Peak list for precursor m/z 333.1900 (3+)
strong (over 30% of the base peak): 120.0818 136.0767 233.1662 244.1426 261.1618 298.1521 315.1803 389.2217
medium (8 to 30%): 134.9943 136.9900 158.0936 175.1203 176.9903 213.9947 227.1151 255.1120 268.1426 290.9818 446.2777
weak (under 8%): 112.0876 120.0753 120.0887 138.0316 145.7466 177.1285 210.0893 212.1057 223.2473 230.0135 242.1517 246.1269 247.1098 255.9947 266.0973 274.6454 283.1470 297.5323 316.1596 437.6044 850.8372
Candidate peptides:
1. FIQYLASR (0.70)
Precursor neutral mass: 996.548 Da
Labelled peaks: 112.0876 = imm R-17; 120.0818 = imm F; 136.0767 = imm Y; 158.0936 = y1-17; 175.1203 = y1; 233.1662 = a2; 242.1517 = int IQ; 244.1426 = y2-18; 261.1618 = b2; 315.1803 = y3-18; 316.1596 = y3-17; 389.2217 = b3; 446.2777 = y4

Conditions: Species: Homo sapiens. Digest: trypsin. Fragmentation = HCD.